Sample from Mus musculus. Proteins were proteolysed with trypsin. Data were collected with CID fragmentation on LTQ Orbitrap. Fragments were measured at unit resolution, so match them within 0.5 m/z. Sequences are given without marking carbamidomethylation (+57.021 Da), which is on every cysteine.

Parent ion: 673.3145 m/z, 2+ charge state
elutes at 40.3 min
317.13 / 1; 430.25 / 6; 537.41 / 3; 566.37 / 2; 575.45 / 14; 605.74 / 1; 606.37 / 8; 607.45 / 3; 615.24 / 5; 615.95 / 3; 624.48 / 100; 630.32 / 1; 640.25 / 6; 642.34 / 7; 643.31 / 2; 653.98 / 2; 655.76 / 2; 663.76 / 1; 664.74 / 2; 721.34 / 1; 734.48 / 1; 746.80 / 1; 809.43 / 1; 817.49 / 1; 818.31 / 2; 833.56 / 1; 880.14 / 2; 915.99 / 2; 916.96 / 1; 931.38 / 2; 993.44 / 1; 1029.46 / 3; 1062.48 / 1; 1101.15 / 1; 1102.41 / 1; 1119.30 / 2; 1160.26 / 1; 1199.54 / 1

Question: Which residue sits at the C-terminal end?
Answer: Lysine (K)

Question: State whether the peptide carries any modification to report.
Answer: Yes, this peptide carries phosphorylation on S3 and phosphorylation on S6.

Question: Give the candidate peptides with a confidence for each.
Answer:
* KGS[+79.9663]LAS[+79.9663]PDLGLK [0.99]

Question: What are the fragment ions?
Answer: y4 430.25; b5 537.41; b6-H3PO4 606.37; b6-H3PO4 iso1 607.45; parent-H3PO4++ 624.48; y6 642.34; y6 iso1 643.31; b8-H3PO4 818.31; b9-H3PO4 931.38; b9 1029.46; y10-H3PO4 1062.48

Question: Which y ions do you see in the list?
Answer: y4 and y6.

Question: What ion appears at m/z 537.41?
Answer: That's b5 at m/z 537.41, in other words the first 5 residues (KGSLA), charge 1+.

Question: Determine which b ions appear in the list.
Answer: b5 and b9.